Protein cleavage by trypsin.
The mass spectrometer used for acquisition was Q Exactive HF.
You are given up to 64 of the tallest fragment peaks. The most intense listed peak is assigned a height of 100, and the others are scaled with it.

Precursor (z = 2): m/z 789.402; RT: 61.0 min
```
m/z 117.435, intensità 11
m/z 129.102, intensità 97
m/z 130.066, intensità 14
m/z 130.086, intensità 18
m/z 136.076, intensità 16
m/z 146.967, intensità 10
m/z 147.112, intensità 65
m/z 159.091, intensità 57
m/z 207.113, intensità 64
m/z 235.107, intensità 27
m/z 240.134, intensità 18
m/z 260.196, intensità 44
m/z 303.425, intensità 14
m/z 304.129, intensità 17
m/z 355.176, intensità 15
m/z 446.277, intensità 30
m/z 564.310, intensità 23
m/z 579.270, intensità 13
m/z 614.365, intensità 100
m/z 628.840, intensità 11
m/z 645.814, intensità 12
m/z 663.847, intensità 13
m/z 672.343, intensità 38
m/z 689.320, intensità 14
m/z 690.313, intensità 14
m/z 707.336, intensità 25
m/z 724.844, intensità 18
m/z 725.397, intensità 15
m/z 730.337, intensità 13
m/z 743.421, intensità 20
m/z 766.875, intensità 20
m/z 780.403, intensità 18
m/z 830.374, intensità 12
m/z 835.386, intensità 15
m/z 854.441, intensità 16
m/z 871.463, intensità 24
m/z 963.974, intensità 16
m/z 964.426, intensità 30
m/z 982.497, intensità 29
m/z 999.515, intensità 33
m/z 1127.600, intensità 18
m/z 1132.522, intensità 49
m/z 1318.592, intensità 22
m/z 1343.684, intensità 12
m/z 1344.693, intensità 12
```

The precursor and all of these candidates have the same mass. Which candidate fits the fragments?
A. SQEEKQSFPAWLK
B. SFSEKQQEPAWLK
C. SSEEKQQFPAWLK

Chosen: B (SFSEKQQEPAWLK). Looking at matched b and y ions, we get 8 for A, 19 for B and 8 for C.

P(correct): 0.99
Ion assignments: y1-H2O = 129.102, y1-NH3 = 130.086, y1 = 147.112, immonium W = 159.091, a2 = 207.113, b2 = 235.107, y2 = 260.196, b3-H2O = 304.129, internal-PAW = 355.176, y3 = 446.277, y9(2+) = 564.310, b5 = 579.270, y5 = 614.365, y10(2+) = 628.840, y11-NH3(2+) = 663.847, y11(2+) = 672.343, b6-H2O = 689.320, b6-NH3 = 690.313, b6 = 707.336, y6-H2O = 725.397, y6 = 743.421, p-H2O(2+) = 780.403, b7 = 835.386, y7-NH3 = 854.441, y7 = 871.463, b8 = 964.426, y8-NH3 = 982.497, y8 = 999.515, y9 = 1127.600, b10 = 1132.522, b11 = 1318.592, y11 = 1343.684, y11+i = 1344.693